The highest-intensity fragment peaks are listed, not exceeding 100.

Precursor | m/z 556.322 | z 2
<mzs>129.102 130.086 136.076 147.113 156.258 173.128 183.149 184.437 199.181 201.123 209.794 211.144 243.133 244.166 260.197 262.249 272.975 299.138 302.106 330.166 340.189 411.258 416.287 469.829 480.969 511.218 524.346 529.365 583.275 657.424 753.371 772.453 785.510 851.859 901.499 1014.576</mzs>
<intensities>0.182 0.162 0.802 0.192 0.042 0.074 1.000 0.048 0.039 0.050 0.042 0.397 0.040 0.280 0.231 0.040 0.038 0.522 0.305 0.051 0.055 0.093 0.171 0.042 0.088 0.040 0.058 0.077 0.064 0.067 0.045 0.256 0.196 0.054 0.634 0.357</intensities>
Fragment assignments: 147.113 -> y1 +K | 260.197 -> y2 +L | 416.287 -> y4 +GV | 529.365 -> y5 +L | 657.424 -> y6 +Q | 772.453 -> y7 +D | 901.499 -> y8 +E | 1014.576 -> y9 +L | 211.144 -> b2 +PL | 340.189 -> b3 +E | 583.275 -> b5 +DQ | 753.371 -> b7 +LG | 129.102 -> y1-H2O | 130.086 -> y1-NH3 | 183.149 -> a2 | 243.133 -> int(LE)
Assignment: PLEDQLGVLK
Est. probability: 99%
Formula: C50H86N12O16; Calculated monoisotopic mass: 1110.6285 Da; Bonds covered: 9 of 9; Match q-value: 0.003; Protein's organism: Liquorilactobacillus hordei; Measured neutral mass: 1110.629 Da; Stretches of unproven order: none

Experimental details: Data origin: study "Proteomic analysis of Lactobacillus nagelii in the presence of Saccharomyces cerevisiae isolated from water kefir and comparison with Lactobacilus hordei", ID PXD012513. Sample details: organism: Liquorilactobacillus hordei; strain: TMW 1.1822; material: whole culture cells; treatment: none (single culture); time: 10 hour; medium: water kefir medium. Cleavage enzyme: trypsin. Acquired on Q Exactive HF with HCD.